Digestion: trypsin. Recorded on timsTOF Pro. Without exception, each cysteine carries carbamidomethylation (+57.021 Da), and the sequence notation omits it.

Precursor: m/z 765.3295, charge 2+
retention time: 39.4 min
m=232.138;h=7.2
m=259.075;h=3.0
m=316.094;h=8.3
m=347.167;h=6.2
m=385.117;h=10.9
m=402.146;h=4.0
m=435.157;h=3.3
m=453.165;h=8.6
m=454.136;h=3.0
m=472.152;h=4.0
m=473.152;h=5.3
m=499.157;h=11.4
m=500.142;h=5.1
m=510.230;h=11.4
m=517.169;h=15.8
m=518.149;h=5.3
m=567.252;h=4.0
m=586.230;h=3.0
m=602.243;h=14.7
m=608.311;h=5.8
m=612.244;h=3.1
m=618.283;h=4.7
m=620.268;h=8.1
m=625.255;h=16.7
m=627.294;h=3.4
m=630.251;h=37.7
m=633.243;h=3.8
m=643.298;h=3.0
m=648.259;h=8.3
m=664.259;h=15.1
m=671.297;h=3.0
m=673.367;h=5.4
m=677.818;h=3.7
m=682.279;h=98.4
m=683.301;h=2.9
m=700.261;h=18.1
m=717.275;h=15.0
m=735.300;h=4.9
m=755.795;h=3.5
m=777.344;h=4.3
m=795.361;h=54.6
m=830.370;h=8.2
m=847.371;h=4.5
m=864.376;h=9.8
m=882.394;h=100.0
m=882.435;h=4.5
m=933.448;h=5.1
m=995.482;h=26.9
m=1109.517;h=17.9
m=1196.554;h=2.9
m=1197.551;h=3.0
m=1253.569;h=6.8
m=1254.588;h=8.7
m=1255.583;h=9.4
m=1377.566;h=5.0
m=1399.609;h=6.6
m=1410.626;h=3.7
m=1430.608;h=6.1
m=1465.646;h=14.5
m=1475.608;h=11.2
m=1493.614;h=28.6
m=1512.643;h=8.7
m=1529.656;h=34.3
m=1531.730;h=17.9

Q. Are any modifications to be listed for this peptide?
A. Modified: yes (oxidation on M2).

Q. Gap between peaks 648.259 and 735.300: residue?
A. Observed difference: 87.041. Matching residue: serine (S). Residue mass: 87.032.

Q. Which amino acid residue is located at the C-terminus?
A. Arginine, R.

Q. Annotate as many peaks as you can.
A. 232.138 [y2 +GR]; 347.167 [y3 +D]; 510.230 [y4 +Y]; 625.255 [y5 +D]; 682.279 [y6 +G]; 795.361 [y7 +L]; 882.394 [y8 +S]; 995.482 [y9 +L]; 1109.517 [y10 +N]; 1196.554 [y11 +S]; 1253.569 [y12 +G]; 627.294 [y12(2+)]; 648.259 [b6]; 735.300 [b7 +S]; 664.259 [y6-H2O]; 777.344 [y7-H2O]; 864.376 [y8-H2O]; 618.283 [y12-H2O(2+)]; 259.075 [b2-H2O]; 316.094 [b3-H2O]; 517.169 [b5-H2O]; 518.149 [b5-NH3]; 630.251 [b6-H2O]; 671.297 [b7-CH4SO]; 717.275 [b7-H2O]; 830.370 [b8-H2O]; 620.268 [a6]; 1529.656 [prec]; 1197.551 [y11 M+1]

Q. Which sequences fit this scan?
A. EM[Oxidation]GSNLSLGDYDGR (almost certain)

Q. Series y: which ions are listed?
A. y2, y3, y4, y5, y6, y7, y8, y9, y10, y11 and y12.

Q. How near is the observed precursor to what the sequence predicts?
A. The theoretical value, m/z 765.3305, yields a relative error of -1.3 ppm.